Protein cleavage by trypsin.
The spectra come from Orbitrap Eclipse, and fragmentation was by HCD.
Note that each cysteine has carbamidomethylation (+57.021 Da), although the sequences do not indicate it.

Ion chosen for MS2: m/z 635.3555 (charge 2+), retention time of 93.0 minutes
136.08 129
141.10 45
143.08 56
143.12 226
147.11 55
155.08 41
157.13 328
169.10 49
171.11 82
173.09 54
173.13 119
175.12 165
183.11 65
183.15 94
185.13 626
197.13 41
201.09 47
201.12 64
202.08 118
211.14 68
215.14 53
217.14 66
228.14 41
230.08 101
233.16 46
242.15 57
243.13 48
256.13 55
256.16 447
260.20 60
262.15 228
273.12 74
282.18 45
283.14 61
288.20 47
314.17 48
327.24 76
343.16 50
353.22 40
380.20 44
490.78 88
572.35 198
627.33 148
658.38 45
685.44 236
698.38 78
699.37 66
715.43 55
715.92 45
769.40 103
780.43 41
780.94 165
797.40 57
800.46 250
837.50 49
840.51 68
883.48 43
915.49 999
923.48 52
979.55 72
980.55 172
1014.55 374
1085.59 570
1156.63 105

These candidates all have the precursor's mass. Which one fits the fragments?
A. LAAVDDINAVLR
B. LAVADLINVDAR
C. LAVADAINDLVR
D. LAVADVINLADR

A. b and y ions that find a matching peak: 12 for A, 6 for B, 6 for C and 6 for D.

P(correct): 0.90
Peaks accounted for:
915.49,y8
185.13,b2
1085.59,y10
256.16,b3
1014.55,y9
157.13,a2
800.46,y7
685.44,y6
143.12,AV-CO internal
572.35,y5
175.12,y1
1156.63,y11
171.11,AV internal
698.38,b7
242.15,AAV internal
143.08,AA internal
343.16,DIN internal
288.20,y2
228.14,IN internal